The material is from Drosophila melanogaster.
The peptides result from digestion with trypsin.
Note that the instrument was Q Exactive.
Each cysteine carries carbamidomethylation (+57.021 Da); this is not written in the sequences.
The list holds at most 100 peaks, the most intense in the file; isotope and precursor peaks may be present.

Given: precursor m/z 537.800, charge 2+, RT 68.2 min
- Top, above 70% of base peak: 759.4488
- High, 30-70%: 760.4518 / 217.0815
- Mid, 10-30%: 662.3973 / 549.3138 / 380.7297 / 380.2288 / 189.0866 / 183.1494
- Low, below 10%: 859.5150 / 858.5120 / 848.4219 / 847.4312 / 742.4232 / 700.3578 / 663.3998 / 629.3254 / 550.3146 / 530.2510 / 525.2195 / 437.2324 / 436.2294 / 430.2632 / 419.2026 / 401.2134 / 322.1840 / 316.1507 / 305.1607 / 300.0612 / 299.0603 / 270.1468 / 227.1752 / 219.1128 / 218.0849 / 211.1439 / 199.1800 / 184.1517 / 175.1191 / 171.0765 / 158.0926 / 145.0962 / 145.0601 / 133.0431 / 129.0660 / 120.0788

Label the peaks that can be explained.
y1 (175.1191), y2 (322.1840), y3 (436.2294), y4 (549.3138), y5 (662.3973), y6 (759.4488), y6²⁺ (380.2288), y7 (858.5120), b2 (217.0815), b3 (316.1507), y1-NH3 (158.0926), y2-NH3 (305.1607), y3-NH3 (419.2026), y6-NH3 (742.4232), a2 (189.0866), internal-PL-CO (183.1494), internal-PL (211.1439), immonium F (120.0788), internal-PL-CO isotope (184.1517), b2 isotope (218.0849), y3 isotope (437.2324), y4 isotope (550.3146), y5 isotope (663.3998), y6 isotope (760.4518), y7 isotope (859.5150)

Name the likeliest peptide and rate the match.
TDVPLINFR, confident
Another precursor seems to contribute: LLFAVEPER, charge 2, m/z 537.30; its peaks: b2 (227.1752), y3 (401.2134), y5 (629.3254), y6 (700.3578), y7 (847.4312)